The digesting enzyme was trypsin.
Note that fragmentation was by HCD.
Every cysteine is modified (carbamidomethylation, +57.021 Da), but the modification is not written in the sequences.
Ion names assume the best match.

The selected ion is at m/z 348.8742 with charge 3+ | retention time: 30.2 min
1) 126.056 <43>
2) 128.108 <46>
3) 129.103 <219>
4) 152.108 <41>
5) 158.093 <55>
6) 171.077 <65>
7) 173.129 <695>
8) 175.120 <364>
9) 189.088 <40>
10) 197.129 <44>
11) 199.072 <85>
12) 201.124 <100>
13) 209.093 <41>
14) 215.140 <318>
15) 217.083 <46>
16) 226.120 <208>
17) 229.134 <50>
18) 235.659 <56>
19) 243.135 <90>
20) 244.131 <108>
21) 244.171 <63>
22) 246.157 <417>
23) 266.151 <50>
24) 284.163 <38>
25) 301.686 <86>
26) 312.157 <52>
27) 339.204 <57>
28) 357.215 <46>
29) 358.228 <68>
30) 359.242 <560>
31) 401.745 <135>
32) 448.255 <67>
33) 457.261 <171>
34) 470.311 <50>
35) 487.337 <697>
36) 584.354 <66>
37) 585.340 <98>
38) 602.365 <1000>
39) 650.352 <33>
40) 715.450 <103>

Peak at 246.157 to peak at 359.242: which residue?
With a residue mass of 113.084, leucine or isoleucine (L/I) matches the gap of 113.085.

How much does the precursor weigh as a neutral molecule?
1043.601 Da. Working: subtract the proton mass 1.00728 from the m/z, then multiply by 3.

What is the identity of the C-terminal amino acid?
R, arginine.

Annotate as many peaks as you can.
y1 175.120
y2 246.157
y3 359.242
y4 487.337
y4^2+ 244.171
y5 602.365
y5^2+ 301.686
y6 715.450
y6^2+ 358.228
y7^2+ 401.745
b2 243.135
y1-NH3 158.093
y2-NH3 229.134
y4-NH3 470.311
y4-NH3^2+ 235.659
y5-H2O 584.354
y5-NH3 585.340
y8-H2O^2+ 457.261
b3-H2O 312.157
a2 215.140
internal SI-CO 173.129
internal ES-CO 189.088
internal ES-H2O 199.072
internal SI 201.124
internal ES 217.083
internal DK 244.131
internal IDK 357.215

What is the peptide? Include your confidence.
LESIDKIAR
Confidence in the match: very high

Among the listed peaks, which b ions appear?
b2.

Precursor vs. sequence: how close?
The expected m/z is 348.8731, making the error +3.1 ppm.

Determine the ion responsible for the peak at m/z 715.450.
The signal at m/z 715.450 is annotated y6: the last 6 residues (IDKIAR), charge 1+.

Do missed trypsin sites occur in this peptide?
1 in total, after K6.